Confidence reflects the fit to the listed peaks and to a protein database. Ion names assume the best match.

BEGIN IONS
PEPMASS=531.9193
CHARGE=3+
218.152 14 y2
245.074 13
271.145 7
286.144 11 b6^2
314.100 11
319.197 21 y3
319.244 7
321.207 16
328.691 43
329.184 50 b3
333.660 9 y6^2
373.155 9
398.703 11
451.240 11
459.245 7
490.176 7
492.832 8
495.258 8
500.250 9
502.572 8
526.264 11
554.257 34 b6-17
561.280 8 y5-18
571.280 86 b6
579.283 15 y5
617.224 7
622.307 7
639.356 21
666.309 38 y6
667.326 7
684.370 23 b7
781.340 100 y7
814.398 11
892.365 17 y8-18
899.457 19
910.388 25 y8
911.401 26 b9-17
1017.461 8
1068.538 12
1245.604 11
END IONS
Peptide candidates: {"AKEAGNLEDSEMTAK": "near certain, 99%"}
Modifications: none
Calculated monoisotopic mass: 1592.7352 Da
Explained intensity: 62%
Taxon: Saccharomyces cerevisiae
Precursor neutral mass: 1592.736 Da
Order taken from the database: A1-E3, A4-N6, E11-M12, A14-K15

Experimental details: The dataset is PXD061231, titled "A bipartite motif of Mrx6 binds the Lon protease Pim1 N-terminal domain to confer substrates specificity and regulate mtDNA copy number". In terms of species, the sample is from Saccharomyces cerevisiae. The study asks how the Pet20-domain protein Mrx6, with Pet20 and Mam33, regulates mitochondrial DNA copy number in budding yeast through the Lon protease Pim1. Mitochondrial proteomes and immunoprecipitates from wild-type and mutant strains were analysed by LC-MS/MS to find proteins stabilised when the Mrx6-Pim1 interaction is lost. Sample details: material: mitochondria. Digestion of the proteins employed trypsin. For these measurements the instrument was impact II. Fragment peaks have been charge-reduced to 1+ wherever their charge could be determined.